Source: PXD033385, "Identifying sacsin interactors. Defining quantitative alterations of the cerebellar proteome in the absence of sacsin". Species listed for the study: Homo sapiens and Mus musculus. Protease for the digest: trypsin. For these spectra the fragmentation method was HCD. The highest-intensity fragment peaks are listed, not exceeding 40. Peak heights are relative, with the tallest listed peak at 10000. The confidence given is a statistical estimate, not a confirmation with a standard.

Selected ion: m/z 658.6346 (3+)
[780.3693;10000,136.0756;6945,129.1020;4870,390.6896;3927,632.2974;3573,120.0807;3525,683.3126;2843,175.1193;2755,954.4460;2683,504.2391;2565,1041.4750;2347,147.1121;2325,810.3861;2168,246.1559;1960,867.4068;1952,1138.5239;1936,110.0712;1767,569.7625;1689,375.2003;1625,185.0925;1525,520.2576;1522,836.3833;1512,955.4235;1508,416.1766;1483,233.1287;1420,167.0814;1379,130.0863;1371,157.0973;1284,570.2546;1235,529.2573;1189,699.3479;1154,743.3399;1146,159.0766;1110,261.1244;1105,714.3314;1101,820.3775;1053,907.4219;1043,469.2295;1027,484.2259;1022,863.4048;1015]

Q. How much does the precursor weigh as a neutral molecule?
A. In daltons, 1972.882, from (m/z − 1.00728) × 3.

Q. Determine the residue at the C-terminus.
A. Arginine, symbol R.

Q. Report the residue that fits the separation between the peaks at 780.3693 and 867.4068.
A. With a residue mass of 87.0320, serine (S) matches the gap of 87.0375.

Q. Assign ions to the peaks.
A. 136.08 -> imm Y, 157.10 -> internal-SP-CO, 159.08 -> b2, 167.08 -> internal-SP-H2O, 175.12 -> y1, 185.09 -> internal-SP, 233.13 -> internal-PY-CO, 261.12 -> internal-PY, 390.69 -> y6++, 416.18 -> b4, 520.26 -> y4, 529.26 -> b5, 569.76 -> y10++, 683.31 -> y5, 780.37 -> y6, 836.38 -> b8, 867.41 -> y7, 954.45 -> y8, 1041.48 -> y9, 1138.52 -> y10

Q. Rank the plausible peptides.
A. ASEQIYGSPSSSPYECLR
Reliability: 0.99

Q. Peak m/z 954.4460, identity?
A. The peak at m/z 954.4460 is the ion y8, which here means the last 8 residues (SSPYECLR), charge 1+.

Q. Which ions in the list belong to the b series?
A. b2, b4, b5 and b8.

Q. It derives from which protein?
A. Dynactin subunit 1 (Dctn1, O08788, Mus musculus), residues 873 to 890.